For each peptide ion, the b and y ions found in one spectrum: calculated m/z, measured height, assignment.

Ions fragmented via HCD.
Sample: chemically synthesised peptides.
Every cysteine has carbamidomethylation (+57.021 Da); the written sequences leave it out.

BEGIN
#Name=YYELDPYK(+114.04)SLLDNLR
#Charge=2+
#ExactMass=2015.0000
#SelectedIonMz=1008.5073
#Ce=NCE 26
mass|RA|Annotation
175.1190|0.05|y1
288.2030|0.02|y2
327.1339|0.23|b2
402.2459|0.11|y3
456.1765|0.44|b3
517.2729|0.16|y4
569.2606|0.12|b4
630.3569|0.12|y5
666.8671|0.58|y10++
684.2875|0.43|b5
724.3806|0.17|y11++
743.4410|0.08|y6
780.9227|0.17|y12++
830.4730|0.35|y7
845.4440|0.27|y13++
926.9756|0.10|y14++
944.4036|0.05|b7
1072.6110|0.12|y8
1186.5415|0.12|b8
1235.6743|0.05|y9
1273.5735|0.03|b9
1332.7271|1.00|y10
1386.6576|0.03|b10
1447.7540|0.34|y11
1499.7417|0.05|b11
1560.8380|0.08|y12
1614.7686|0.03|b12
1689.8806|0.05|y13
END

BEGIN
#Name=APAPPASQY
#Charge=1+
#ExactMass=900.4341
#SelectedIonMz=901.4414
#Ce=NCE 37
mass|RA|Annotation
169.0972|0.33|b2
240.1343|0.08|b3
310.1397|0.05|y2
337.1870|0.15|b4
397.1718|0.05|y3
434.2398|0.03|b5
468.2089|0.01|y4
505.2769|0.02|b6
565.2617|0.28|y5
592.3090|0.02|b7
662.3144|1.00|y6
END

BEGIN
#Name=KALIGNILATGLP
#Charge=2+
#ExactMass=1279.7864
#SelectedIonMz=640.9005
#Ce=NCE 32
mass|RA|Annotation
116.0706|1.00|y1
229.1547|0.06|y2
313.2234|0.02|b3
355.7316|0.03|b7++
412.2737|0.07|b8++
426.3075|0.05|b4
447.7922|0.03|b9++
483.3289|0.03|b5
498.3160|0.02|b10++
526.8268|0.03|b11++
597.3719|0.03|b6
710.4559|0.16|b7
823.5400|0.10|b8
894.5771|0.07|b9
995.6248|0.03|b10
1052.6462|0.30|b11
1165.7303|0.13|b12
END

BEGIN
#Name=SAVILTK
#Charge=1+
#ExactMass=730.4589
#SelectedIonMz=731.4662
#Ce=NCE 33
mass|RA|Annotation
147.1128|0.10|y1
159.0764|0.09|b2
248.1605|0.28|y2
258.1448|1.00|b3
361.2445|0.34|y3
371.2289|0.61|b4
474.3286|0.22|y4
484.3130|0.11|b5
573.3970|0.05|y5
585.3607|0.05|b6
END

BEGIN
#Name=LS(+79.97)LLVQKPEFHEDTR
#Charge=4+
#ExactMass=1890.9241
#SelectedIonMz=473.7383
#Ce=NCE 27
mass|RA|Annotation
175.1190|0.05|y1
276.1666|0.98|y2
281.0897|0.11|b2
329.1512|0.08|y5++
344.1578|0.08|y8+++
391.1936|0.10|y3
394.1738|0.10|b3
402.6854|0.29|y6++
462.5651|0.45|y11+++
500.2598|0.63|y12+++
507.2578|0.04|b4
515.7331|0.76|y8++
520.2361|0.26|y4
537.9545|0.24|y13+++
579.7805|0.45|y9++
593.6206|0.10|y14+++
643.8098|0.45|y10++
657.2951|0.09|y5
693.3441|1.00|y11++
749.8860|0.29|y12++
751.3762|0.03|b12++
804.3635|0.09|y6
1030.4589|0.27|y8
END

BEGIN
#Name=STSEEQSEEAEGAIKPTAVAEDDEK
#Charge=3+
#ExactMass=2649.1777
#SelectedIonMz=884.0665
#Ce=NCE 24
mass|RA|Annotation
189.0870|0.32|b2
276.1554|0.12|y2
391.1823|0.04|y3
405.1616|0.09|b4
534.2042|0.16|b5
537.7511|0.06|y10++
601.7986|0.16|y11++
662.2628|0.06|b6
706.2890|0.09|y6
722.3699|0.09|y14++
786.8912|0.08|y15++
822.4098|0.13|y16++
886.9311|0.25|y17++
951.4524|0.18|y18++
994.9684|1.00|y19++
1058.9977|0.49|y20++
1074.4950|0.25|y10
1123.5189|0.58|y21++
1188.0221|0.24|b23++
1202.5900|0.05|y11
1231.5563|0.54|y23++
1315.6740|0.07|y12
1448.6023|0.05|b14
END

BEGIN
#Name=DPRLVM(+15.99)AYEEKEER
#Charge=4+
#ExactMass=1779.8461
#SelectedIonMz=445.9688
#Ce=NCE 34
mass|RA|Annotation
175.1190|1.00|y1
213.0870|0.08|b2
217.1057|0.02|y3++
241.6397|0.05|b4++
281.1532|0.22|y4++
291.1739|0.09|b5++
304.1616|0.90|y2
345.6745|0.26|y5++
364.6916|0.18|b6++
369.1881|0.51|b3
400.2102|0.04|b7++
400.8449|0.02|y9+++
410.1958|0.28|y6++
433.2041|0.90|y3
482.2722|0.77|b4
491.7274|0.85|y7++
523.5961|0.12|y12+++
527.2460|0.80|y8++
555.9470|0.12|y13+++
561.2991|0.42|y4
581.3406|0.26|b5
600.7637|0.37|y9++
690.3417|0.46|y5
728.3760|0.03|b6
799.4131|0.03|b7
819.3843|0.43|y6
982.4476|0.18|y7
1053.4847|0.07|y8
END